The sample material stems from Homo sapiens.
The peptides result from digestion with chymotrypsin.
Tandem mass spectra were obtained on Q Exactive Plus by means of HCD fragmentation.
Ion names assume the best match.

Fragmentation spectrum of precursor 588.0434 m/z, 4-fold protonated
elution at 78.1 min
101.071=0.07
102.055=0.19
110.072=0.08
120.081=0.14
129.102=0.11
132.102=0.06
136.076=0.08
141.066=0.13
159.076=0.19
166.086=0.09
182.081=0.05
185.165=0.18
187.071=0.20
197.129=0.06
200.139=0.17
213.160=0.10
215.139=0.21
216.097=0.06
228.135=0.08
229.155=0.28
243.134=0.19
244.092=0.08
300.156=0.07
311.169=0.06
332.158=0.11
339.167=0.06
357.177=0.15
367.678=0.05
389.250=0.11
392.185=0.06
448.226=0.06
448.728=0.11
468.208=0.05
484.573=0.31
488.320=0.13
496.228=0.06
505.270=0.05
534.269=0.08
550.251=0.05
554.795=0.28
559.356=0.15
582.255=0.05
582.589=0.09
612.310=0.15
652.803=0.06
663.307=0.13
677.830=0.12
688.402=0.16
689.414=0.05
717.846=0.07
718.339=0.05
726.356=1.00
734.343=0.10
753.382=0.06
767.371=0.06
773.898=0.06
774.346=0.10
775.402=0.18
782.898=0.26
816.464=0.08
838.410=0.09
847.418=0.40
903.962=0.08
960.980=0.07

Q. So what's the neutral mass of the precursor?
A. First m/z − 1.00728, then × 4: 2348.144 Da.

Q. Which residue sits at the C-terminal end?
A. F = phenylalanine.

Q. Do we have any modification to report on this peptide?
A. No, none.

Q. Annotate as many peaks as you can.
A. 166.086 [y1 +F], 554.795 [y9 2+], 612.310 [y10 2+ +D], 677.830 [y11 2+ +M], 726.356 [y12 2+ +P], 484.573 [y12 3+], 782.898 [y13 2+ +L], 847.418 [y14 2+ +E], 903.962 [y15 2+ +I], 960.980 [y16 2+ +N], 187.071 [b2 +GE], 300.156 [b3 +I], 717.846 [y12-NH3 2+], 773.898 [y13-H2O 2+], 838.410 [y14-H2O 2+], 159.076 [a2], 200.139 [internal NI-CO], 215.139 [internal EI-CO], 216.097 [internal TN], 228.135 [internal NI], 243.134 [internal EI], 244.092 [internal EN], 339.167 [internal IEN-H2O], 357.177 [internal IEN], 102.055 [imm(E)], 120.081 [imm(F)]

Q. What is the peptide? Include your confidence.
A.
  GEIENIELPMDTKTNERRGF (confidence 0.99)

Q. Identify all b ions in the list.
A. b2 and b3.